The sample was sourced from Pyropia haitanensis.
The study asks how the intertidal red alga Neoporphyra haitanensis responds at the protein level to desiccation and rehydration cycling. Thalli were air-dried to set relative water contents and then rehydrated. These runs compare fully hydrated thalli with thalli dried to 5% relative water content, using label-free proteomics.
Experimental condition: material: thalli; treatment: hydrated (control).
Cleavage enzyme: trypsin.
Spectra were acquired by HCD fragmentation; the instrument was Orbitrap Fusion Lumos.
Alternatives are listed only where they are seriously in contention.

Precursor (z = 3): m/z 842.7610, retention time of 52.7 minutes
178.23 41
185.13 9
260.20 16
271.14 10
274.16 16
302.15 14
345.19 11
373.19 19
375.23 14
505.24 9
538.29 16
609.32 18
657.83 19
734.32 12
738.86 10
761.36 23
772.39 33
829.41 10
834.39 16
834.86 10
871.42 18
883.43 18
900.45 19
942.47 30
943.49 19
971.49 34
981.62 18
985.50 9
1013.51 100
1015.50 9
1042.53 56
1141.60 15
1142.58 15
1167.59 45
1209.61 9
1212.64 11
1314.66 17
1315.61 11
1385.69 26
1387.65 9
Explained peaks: 260.20 [y2 +LK], 375.23 [y3 +D], 538.29 [y4 +Y], 609.32 [y5 +A], 772.39 [y6 +Y], 900.45 [y7 +Q], 971.49 [y8 +A], 1042.53 [y9 +A], 1141.60 [y10 +V], 1212.64 [y11 +A], 185.13 [b2 +AL], 871.42 [b8], 942.47 [b9 +A], 1013.51 [b10 +A], 1167.59 [b12 +PG], 1314.66 [b13 +F], 657.83 [b13++], 1385.69 [b14 +A], 883.43 [y7-NH3], 271.14 [internal AAQ], 302.15 [internal PGF], 373.19 [internal APGF]
Suggested sequence: ALLSYGHEAAPGFAVAAQYAYDLK [firm]
Modified residues: none | Chemical formula: C118H172N28O34 | Calculated mass: 2525.2591 Da | Matched intensity: 68% | Cleavages seen: 15 of 23 | Order taken from the database: A1-L2, L3-E8, P11-G12, L23-K24